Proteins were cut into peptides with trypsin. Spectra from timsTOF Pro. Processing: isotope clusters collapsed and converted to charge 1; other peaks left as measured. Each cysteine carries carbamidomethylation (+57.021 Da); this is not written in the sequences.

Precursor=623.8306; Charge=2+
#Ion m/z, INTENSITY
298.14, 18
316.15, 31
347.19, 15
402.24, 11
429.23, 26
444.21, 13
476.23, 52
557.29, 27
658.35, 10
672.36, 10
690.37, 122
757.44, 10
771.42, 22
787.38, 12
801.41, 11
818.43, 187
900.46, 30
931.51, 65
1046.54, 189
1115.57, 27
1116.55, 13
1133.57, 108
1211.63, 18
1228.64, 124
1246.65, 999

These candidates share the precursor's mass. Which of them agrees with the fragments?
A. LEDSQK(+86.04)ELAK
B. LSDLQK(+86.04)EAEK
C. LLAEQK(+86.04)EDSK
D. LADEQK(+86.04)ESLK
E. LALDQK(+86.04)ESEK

Select B (LSDLQK(+86.04)EAEK). The b and y ions that match come to 2 for A, 12 for B, 1 for C, 1 for D and 1 for E.

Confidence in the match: fairly high
Fragment ions:
347.19 y3
476.23 y4
690.37 y5
818.43 y6
931.51 y7
1046.54 y8
1133.57 y9
316.15 b3
429.23 b4
557.29 b5
771.42 b6
900.46 b7
672.36 y5-H2O
298.14 b3-H2O
1246.65 precursor